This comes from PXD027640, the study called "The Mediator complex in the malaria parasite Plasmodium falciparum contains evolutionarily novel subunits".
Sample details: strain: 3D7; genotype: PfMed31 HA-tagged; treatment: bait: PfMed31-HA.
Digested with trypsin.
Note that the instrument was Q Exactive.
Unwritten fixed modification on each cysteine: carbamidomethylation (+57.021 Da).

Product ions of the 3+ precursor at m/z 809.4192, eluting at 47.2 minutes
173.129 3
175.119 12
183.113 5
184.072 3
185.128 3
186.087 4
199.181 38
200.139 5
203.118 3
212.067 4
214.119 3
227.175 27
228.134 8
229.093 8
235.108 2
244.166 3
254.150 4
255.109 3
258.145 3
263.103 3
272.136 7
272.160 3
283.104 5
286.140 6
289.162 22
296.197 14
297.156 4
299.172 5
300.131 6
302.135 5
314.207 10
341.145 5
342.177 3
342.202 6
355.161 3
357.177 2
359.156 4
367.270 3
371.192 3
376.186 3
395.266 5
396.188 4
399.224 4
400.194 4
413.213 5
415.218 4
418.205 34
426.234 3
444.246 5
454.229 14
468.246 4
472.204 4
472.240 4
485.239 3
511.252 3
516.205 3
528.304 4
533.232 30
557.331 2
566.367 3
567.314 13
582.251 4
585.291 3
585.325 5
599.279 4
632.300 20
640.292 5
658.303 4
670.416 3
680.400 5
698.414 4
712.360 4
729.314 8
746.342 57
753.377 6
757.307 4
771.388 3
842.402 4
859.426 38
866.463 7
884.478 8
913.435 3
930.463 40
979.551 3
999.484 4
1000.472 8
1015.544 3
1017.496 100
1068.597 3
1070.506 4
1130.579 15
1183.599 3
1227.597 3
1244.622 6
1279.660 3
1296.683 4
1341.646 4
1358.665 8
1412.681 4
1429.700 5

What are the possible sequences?
1) ILSVDGIGEIANNLSALNVDENR (high, 99%)

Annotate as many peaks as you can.
y1 175.119, int. IA 185.128, int. AN 186.087, a2 199.181, int. NL-CO 200.139, int. NV 214.119, b2 227.175, int. NL 228.134, int. NN 229.093, int. LSA-H2O 254.150, y2-NH3 272.136, int. LSA 272.160, int. DGI 286.140, y2 289.162, b3-H2O 296.197, int. IAN 299.172, int. ANN 300.131, int. SVD 302.135, b3 314.207, int. NNL 342.177, int. GIGE 357.177, int. SVDG 359.156, int. GEIA 371.192, b4-H2O 395.266, y3-H2O 400.194, int. IANN 413.213, int. LSVD 415.218, y3 418.205, y4-NH3 516.205, b5 528.304, y4 533.232, a6 557.331, b6-H2O 567.314, b6 585.325, y5 632.300, a7 670.416, b7-H2O 680.400, b7 698.414, y6-NH3 729.314, y6 746.342, y7-NH3 842.402, y7 859.426, b9-H2O 866.463, b9 884.478, y8-NH3 913.435, y8 930.463, b10-H2O 979.551, y9-H2O 999.484, y9-NH3 1000.472, y9 1017.496, b11 1068.597, y10 1130.579, y11-NH3 1227.597, y11 1244.622, b13-NH3 1279.660, b13 1296.683, y12-NH3 1341.646, y12 1358.665, y13-NH3 1412.681, y13 1429.700

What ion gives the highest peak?
m/z 1017.496 corresponds to y9, i.e. the last 9 residues (SALNVDENR), charge 1+.

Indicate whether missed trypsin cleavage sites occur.
No missed sites.